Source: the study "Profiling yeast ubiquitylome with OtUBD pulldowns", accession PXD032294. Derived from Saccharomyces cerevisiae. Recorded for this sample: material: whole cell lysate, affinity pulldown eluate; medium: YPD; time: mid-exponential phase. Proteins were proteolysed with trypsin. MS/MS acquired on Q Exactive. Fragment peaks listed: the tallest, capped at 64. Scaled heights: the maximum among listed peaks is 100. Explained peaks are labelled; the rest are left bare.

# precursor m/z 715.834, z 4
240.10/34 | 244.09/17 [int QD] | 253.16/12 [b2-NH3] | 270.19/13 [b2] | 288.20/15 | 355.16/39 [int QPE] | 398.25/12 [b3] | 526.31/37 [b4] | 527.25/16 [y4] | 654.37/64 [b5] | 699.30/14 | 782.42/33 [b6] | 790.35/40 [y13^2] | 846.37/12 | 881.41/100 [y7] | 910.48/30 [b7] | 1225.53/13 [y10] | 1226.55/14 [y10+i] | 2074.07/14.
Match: LRQQQQQQDQPEQSEQPEQHQDK, 90%
PTMs: none
Backbone bonds with an ion: 10 of 22
Organism: Saccharomyces cerevisiae
Observed mass: 2859.307 Da
Order not fixed by the main ion series: L1-R2, Q8-Q10, P11-Q13, S14-Q16, P17-Q19, H20-K23